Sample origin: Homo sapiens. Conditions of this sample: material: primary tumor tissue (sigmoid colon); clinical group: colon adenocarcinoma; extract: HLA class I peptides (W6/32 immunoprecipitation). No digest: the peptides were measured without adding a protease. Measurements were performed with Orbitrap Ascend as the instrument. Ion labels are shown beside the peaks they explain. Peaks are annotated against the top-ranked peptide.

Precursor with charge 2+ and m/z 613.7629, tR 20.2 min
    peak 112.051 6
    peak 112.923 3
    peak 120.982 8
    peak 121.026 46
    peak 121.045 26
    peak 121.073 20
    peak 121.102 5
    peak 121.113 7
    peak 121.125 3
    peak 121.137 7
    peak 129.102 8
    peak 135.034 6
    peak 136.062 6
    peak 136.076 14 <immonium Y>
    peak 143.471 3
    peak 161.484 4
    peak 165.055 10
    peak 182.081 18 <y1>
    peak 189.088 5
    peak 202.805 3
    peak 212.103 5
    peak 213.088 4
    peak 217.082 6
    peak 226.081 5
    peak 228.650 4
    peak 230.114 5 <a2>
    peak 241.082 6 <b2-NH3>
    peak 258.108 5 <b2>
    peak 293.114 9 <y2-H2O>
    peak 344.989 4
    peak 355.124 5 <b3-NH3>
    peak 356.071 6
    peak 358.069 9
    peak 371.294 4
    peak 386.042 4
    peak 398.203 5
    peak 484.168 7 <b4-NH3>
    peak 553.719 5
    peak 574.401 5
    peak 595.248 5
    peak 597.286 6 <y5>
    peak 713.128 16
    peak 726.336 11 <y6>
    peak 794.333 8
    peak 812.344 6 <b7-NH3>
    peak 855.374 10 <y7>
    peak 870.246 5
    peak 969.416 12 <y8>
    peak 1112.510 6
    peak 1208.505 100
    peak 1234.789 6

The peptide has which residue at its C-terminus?
Tyrosine (Y)

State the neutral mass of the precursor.
The calculation (m/z − 1.00728) × 2 returns 1225.511 Da.

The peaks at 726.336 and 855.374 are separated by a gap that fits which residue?
Gap: 129.038 | Match: glutamate (E) | Residue mass: 129.043

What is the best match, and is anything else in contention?
QENEEKASEY
ID confidence: 99%